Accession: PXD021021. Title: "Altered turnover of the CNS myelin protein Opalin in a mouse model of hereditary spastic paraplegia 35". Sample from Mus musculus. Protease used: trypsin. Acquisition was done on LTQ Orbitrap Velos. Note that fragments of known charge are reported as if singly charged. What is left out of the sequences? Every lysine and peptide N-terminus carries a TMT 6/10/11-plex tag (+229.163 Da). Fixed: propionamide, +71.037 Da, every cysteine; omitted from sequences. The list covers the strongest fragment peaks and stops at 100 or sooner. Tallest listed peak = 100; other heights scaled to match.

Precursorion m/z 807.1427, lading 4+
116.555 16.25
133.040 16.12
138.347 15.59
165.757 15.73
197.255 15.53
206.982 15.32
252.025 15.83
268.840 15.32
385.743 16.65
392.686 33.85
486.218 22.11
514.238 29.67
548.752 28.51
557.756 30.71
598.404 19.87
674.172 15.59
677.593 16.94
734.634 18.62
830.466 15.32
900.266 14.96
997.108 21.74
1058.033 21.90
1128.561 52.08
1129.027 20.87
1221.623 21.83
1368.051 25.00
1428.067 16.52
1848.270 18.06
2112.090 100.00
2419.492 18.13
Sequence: DHCQWGSPFSVIEYECKPNETR (60%) / other (40%)
Measured neutral mass: 3224.542 Da
Assigned peaks: b4(2+) = 392.686, b6(2+) = 514.238, b7-H2O(2+) = 548.752, b7(2+) = 557.756, y17(2+) = 1128.561, y18(2+) = 1221.623, y15 = 2112.090